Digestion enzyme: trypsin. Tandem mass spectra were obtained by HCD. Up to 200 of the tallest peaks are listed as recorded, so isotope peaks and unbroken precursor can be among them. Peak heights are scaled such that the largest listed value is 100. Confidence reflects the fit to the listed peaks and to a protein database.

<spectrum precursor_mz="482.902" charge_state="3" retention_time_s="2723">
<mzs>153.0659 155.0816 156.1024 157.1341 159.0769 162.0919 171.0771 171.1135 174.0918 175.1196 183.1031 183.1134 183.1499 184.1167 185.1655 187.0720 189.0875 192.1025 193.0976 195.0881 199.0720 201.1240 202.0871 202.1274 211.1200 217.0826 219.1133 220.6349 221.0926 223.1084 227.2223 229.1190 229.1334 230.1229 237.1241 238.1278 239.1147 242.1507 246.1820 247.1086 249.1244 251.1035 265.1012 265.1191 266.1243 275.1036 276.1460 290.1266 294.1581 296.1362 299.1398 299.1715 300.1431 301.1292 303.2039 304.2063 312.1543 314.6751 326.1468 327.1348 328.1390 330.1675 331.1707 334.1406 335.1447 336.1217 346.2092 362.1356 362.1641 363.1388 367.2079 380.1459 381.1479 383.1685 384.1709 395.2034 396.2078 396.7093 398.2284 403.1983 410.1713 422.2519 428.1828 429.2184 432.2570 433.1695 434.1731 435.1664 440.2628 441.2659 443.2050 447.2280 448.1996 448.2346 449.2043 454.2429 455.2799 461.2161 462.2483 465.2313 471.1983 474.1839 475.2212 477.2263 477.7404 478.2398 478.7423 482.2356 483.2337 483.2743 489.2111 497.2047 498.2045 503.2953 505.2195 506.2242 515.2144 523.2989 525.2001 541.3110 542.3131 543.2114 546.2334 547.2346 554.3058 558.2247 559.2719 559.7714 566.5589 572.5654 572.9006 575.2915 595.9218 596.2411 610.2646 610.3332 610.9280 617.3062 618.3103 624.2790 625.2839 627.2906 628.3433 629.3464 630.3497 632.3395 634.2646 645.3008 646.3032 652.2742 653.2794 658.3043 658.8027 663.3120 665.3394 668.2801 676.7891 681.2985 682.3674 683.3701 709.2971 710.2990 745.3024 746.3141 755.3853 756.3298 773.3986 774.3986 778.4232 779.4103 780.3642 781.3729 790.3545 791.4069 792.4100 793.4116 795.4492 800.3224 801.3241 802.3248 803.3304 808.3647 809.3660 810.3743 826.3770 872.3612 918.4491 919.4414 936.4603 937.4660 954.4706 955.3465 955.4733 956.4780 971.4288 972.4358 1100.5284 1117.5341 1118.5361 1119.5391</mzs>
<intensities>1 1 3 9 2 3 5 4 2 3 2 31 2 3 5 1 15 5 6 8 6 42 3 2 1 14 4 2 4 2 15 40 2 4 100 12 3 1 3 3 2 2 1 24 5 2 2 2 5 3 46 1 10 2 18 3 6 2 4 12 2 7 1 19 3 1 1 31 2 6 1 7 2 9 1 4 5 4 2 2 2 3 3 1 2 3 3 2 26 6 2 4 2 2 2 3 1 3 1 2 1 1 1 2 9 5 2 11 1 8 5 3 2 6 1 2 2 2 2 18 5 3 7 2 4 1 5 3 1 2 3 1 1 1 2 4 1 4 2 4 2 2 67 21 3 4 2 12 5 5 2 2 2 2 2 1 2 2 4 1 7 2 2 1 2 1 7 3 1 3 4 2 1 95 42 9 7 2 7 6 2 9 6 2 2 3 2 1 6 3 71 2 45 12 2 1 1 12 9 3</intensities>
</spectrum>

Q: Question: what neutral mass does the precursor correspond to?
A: Multiplying (m/z − 1.00728) by 3 gives a neutral mass of 1445.684 Da.

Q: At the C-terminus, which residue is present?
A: Lysine [K].

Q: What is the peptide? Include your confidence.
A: LDTYYYSTHGVK (confidence 99%)

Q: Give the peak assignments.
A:
246.18 y2
303.20 y3
440.26 y4
220.63 y4++
541.31 y5
628.34 y6
314.68 y6++
791.41 y7
396.21 y7++
954.47 y8
477.74 y8++
1117.53 y9
559.27 y9++
229.12 b2
330.17 b3
422.25 y4-H2O
523.30 y5-H2O
610.33 y6-H2O
773.40 y7-H2O
936.46 y8-H2O
658.30 y11-H2O++
312.15 b3-H2O
475.22 b4-H2O
201.12 a2
477.23 prec-NH3+++
171.08 ST-H2O internal
189.09 ST internal
195.09 HG internal
199.07 DT-H2O internal
211.12 TH-CO internal
217.08 DT internal
223.11 YS-CO internal
237.12 TY-CO internal
239.11 TH internal
247.11 TY-H2O internal
251.10 YS internal
265.12 TY internal
294.16 HGV internal
296.14 THG internal
299.14 YY-CO internal
326.15 STH internal
327.13 YY internal
362.14 DTY-H2O internal
380.15 DTY internal
383.17 STHG internal
395.20 THGV internal
410.17 TYY-H2O internal
428.18 TYY internal
489.21 YSTH internal
515.21 YYST internal
543.21 DTYY internal
202.13 a2 iso1
230.12 b2 iso1
238.13 TY-CO internal iso1
266.12 TY internal iso1
300.14 YY-CO internal iso1
304.21 y3 iso1
328.14 YY internal iso1
331.17 b3 iso1
363.14 DTY-H2O internal iso1
381.15 DTY internal iso1
384.17 STHG internal iso1
396.71 y7++ iso1
441.27 y4 iso1
478.24 y8++ iso1
478.74 y8++ iso2
542.31 y5 iso1
559.77 y9++ iso1
629.35 y6 iso1
630.35 y6 iso2
658.80 y11-H2O++ iso1
774.40 y7-H2O iso1
792.41 y7 iso1
793.41 y7 iso2
937.47 y8-H2O iso1
955.47 y8 iso1
956.48 y8 iso2
1118.54 y9 iso1
1119.54 y9 iso2

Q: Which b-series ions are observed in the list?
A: b2 and b3.